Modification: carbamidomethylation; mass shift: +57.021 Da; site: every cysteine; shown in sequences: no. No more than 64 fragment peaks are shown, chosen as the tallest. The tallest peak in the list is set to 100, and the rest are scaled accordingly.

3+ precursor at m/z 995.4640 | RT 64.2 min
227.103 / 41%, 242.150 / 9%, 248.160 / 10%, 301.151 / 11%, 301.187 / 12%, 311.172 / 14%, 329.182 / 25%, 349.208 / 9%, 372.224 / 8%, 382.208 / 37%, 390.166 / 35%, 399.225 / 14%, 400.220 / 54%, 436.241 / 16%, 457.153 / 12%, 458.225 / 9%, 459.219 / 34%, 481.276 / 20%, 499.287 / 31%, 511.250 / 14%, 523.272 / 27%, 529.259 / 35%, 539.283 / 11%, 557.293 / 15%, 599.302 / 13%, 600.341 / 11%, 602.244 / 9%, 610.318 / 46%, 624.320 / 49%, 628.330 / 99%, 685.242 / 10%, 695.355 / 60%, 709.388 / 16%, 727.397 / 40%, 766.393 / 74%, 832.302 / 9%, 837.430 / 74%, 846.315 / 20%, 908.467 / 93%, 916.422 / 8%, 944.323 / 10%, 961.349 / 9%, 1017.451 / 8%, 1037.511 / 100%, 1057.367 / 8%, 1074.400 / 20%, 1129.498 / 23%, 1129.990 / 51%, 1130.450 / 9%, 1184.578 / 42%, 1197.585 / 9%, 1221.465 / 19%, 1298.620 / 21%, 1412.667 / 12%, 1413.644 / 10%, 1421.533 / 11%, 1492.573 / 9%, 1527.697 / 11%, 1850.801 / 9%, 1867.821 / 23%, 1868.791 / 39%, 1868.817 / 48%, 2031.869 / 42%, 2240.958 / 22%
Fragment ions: 248.16 is y2+ | 349.21 is y3+ | 436.24 is y4+ | 523.27 is y5+ | 624.32 is y6+ | 695.36 is y7+ | 766.39 is y8+ | 837.43 is y9+ | 908.47 is y10+ | 1037.51 is y11+ | 1184.58 is y12+ | 1298.62 is y13+ | 1412.67 is y14+ | 1527.70 is y15+ | 1868.82 is y18+ | 2031.87 is y19+ | 1129.50 is y21++ | 1413.64 is y27++ | 329.18 is b4+ | 400.22 is b5+ | 499.29 is b6+ | 628.33 is b7+ | 727.40 is b8+ | 1850.80 is y18-H2O+ | 2240.96 is y21-NH3+ | 311.17 is b4-H2O+ | 382.21 is b5-H2O+ | 481.28 is b6-H2O+ | 610.32 is b7-H2O+ | 709.39 is b8-H2O+ | 301.19 is a4+ | 372.22 is a5+ | 227.10 is int. PE | 242.15 is int. AAV | 390.17 is int. PEY | 399.23 is int. VAVE | 457.15 is int. PDED | 602.24 is int. PEYPD | 685.24 is int. PDEDNN | 1129.99 is y21++ isotope
Candidate peptides:
#1 SAAVAVEVPEYPDEDNNFEAAAATSSTTK	0.99
Modifications: none
Formula: C127H194N32O51
Precursor mass error: +4.4 ppm
Share of listed intensity explained: 79%
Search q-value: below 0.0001
Protein match: Uncharacterized protein (SMACR_06283, A0A8S9A1B1)
Residues: 313-341
Species: Sordaria macrospora
Neutral mass: 2983.370 Da
Order taken from the database: S1-A2, A3-V4, P9-E10, P12-E14, T28-K29

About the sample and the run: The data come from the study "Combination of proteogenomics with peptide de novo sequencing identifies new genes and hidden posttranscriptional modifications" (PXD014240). Taxon: Sordaria macrospora. The sample: strain: R19027 (wild type); genotype: wild type; genome: PRJNA391581; material: mycelium; time: 7 days; medium: BMM liquid medium; method: trypsin digestion, pH 8. Digestion: trypsin.